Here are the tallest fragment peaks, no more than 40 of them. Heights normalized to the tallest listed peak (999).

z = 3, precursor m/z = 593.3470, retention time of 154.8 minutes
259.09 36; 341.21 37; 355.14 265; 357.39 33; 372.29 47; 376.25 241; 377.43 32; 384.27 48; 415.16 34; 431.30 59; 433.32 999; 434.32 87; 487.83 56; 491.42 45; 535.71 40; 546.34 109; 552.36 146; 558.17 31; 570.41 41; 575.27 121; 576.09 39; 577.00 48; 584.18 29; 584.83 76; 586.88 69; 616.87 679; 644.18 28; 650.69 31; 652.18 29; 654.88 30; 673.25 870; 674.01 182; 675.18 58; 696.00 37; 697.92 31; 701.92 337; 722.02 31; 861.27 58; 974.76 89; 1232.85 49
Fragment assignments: y1 at 376.25; y2 at 433.32; y3 at 546.34; b5 at 861.27; b5^2 at 431.30; b6 at 974.76; b6^2 at 487.83; b7^2 at 552.36; b8^2 at 616.87; b9^2 at 673.25; b10^2 at 701.92; y2-18 at 415.16; y1 13C at 377.43; y2 13C at 434.32
Ranked matches:
1) (tmt)-WANLFIEELGK(tmt)	0.99
Modified residues: a TMT 6/10/11-plex tag on the N-terminus and a TMT 6/10/11-plex tag on K11; Monoisotopic mass: 1777.0180 Da; Intensity explained: 72%; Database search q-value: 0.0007; Order not fixed by the main ion series: W1-F5

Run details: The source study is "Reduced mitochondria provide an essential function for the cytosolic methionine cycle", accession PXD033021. The biological material was derived from Paratrimastix pyriformis. Conditions of this sample: material: cells; tmt channels: differential centrifugation subcellular fractions (LOPIT). Proteins were subjected to digestion with trypsin. Instrument and fragmentation method: Orbitrap Fusion, CID. Fragment tolerance: 0.5 m/z.